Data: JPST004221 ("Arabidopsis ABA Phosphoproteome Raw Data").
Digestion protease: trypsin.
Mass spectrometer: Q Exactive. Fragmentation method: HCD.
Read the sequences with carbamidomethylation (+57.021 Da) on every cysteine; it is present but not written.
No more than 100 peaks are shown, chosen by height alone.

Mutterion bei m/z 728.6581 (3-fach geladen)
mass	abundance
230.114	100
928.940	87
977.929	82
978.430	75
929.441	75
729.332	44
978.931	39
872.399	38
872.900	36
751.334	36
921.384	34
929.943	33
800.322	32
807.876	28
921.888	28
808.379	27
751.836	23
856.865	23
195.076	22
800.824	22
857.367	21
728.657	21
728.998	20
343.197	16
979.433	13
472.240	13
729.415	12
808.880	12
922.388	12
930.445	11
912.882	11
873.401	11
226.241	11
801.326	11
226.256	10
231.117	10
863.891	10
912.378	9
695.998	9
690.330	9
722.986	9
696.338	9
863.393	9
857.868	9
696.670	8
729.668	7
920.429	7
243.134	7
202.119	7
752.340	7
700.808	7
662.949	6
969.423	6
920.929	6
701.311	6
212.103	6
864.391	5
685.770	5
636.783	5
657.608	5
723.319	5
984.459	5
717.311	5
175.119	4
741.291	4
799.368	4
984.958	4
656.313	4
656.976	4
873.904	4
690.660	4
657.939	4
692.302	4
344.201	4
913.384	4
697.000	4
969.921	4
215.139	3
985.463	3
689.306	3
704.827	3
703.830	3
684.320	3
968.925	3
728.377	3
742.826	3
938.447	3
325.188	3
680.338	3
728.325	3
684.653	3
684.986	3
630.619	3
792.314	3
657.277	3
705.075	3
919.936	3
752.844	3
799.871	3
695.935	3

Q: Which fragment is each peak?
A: y1 at 175.12; a2 at 202.12; b2-H2O at 212.10; internal-IT at 215.14; b2 at 230.11; b2 isotope at 231.12; internal-LE at 243.13; b3-H2O at 325.19; b3 at 343.20; b3 isotope at 344.20; b4 at 472.24; y10-H3PO4++ at 636.78; y10++ at 685.77; p-H3PO4+++ at 696.00; p-H3PO4+++ isotope at 696.34; p-H3PO4+++ 2nd isotope at 696.67; p-H3PO4+++ 3rd isotope at 697.00; y11-H3PO4++ at 700.81; y11-H3PO4++ isotope at 701.31; p-NH3+++ at 722.99; p-NH3+++ isotope at 723.32; p+++ at 728.66; y11-NH3++ at 741.29; y12-H3PO4++ at 751.33; y12-H3PO4++ isotope at 751.84; y12-H3PO4++ 2nd isotope at 752.34; y12-H3PO4++ 3rd isotope at 752.84; y12++ at 800.32; y12++ isotope at 800.82; y12++ 2nd isotope at 801.33; y13-H3PO4++ at 807.88; y13-H3PO4++ isotope at 808.38; y13-H3PO4++ 2nd isotope at 808.88; y13++ at 856.87; y13++ isotope at 857.37; y13++ 2nd isotope at 857.87; y14-H3PO4++ at 872.40; y14-H3PO4++ isotope at 872.90; y14-H3PO4++ 2nd isotope at 873.40; y14-H3PO4++ 3rd isotope at 873.90; y14-H2O++ at 912.38; y14-H2O++ isotope at 912.88; y14-H2O++ 2nd isotope at 913.38; y14++ at 921.38; y14++ isotope at 921.89; y14++ 2nd isotope at 922.39; y15-H3PO4++ at 928.94; y15-H3PO4++ isotope at 929.44; y15-H3PO4++ 2nd isotope at 929.94; y15-H3PO4++ 3rd isotope at 930.45; y15-H2O++ at 968.93; y15-NH3++ at 969.42; y15-NH3++ isotope at 969.92; y15++ at 977.93; y15++ isotope at 978.43; y15++ 2nd isotope at 978.93; y15++ 3rd isotope at 979.43

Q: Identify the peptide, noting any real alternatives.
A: TQLEITQNNQEEEERS[+79.9663]R (99%)

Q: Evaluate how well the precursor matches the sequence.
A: Taking 728.6570 as the calculated m/z, the error equals +1.5 ppm.

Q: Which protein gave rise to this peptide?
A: Trihelix transcription factor ASIL1 (ASIL1, Q9SYG2), residues 343 to 359 (not unique: other genes encoding it, 3).

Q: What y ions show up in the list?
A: y1, y10, y12, y13, y14 and y15.